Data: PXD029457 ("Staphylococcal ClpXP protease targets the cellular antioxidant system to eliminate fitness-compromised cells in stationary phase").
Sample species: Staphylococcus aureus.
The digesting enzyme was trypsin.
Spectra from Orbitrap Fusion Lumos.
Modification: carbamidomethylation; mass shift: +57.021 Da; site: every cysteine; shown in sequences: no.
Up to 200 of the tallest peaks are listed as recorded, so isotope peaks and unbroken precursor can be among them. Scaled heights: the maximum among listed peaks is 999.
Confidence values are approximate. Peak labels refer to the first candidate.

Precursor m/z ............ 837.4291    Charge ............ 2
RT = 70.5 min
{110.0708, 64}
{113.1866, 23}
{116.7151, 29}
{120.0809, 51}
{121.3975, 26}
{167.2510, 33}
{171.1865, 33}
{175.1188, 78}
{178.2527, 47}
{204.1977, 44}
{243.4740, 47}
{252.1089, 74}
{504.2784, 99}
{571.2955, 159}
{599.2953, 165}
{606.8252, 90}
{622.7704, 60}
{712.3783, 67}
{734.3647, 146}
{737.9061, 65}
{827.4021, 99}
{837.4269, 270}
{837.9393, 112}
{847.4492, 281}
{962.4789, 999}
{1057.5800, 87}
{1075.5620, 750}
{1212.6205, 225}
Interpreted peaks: 110.07 -> imm(H), 120.08 -> imm(F), 175.12 -> y1, 252.11 -> internal-NH, 504.28 -> y4, 571.30 -> a5, 599.30 -> b5, 712.38 -> b6, 734.36 -> y6, 827.40 -> b7, 837.43 -> p^2, 847.45 -> y7, 962.48 -> y8, 1075.56 -> y9, 1212.62 -> y10
Leading candidate: ISFNHIDITESLER - 0.99
Modifications: none | Chemical formula: C73H116N20O25 | Calculated monoisotopic mass: 1672.8420 Da | Mass error: +1.0 ppm | Intensity explained: 84% | Bonds covered: 7 of 13 | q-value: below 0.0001 | Neutral mass: 1672.844 Da | Residues whose order the peaks leave open: I1-N4, T9-E10, S11-E13